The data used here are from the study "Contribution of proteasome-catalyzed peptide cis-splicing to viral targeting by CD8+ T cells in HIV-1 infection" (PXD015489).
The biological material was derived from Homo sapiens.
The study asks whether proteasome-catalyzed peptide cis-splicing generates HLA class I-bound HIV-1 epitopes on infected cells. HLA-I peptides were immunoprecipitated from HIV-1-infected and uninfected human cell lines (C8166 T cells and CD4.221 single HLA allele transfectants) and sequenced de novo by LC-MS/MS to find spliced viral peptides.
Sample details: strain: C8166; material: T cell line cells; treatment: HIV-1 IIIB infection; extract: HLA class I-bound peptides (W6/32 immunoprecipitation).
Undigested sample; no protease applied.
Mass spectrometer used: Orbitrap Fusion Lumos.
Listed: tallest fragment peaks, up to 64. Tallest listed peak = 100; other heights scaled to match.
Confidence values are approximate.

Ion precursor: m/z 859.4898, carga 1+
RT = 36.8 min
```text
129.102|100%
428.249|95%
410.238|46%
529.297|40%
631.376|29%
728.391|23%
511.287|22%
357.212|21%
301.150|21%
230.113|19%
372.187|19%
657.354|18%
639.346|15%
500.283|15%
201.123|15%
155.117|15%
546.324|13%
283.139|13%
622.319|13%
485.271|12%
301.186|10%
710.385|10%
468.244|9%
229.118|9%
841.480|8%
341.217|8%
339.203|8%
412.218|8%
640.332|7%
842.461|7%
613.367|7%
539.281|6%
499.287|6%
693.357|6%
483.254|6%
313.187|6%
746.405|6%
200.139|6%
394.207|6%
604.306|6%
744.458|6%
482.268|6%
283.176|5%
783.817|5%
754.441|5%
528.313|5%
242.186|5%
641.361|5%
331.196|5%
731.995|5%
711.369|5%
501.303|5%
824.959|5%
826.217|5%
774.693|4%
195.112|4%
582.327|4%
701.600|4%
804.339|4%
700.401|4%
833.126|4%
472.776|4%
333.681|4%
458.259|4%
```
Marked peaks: 331.196 y3 +QAL; 631.376 y6 +KAT; 744.458 y7 +L; 229.118 b2 +DL; 357.212 b3 +K; 428.249 b4 +A; 529.297 b5 +T; 657.354 b6 +Q; 728.391 b7 +A; 313.187 y3-H2O; 485.271 y5-H2O; 613.367 y6-H2O; 410.238 b4-H2O; 511.287 b5-H2O; 639.346 b6-H2O; 640.332 b6-NH3; 710.385 b7-H2O; 711.369 b7-NH3; 201.123 a2; 501.303 a5; 700.401 a7; 841.480 p-H2O; 842.461 p-NH3; 200.139 int(KA); 230.113 int(TQ); 242.186 int(LK); 283.139 int(ATQ-H2O); 283.176 int(KAT-H2O); 301.150 int(ATQ); 301.186 int(KAT); 372.187 int(ATQA)
Suggested sequence: DLKATQAL, confident
Calculated monoisotopic mass: 858.4811 Da | Error: +1.7 ppm | Bond coverage: 7 of 7 | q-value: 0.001 | Source protein: Eukaryotic initiation factor 4A-I (EIF4A1, P60842) | Residues: 97-104 | Order not fixed by the main ion series: none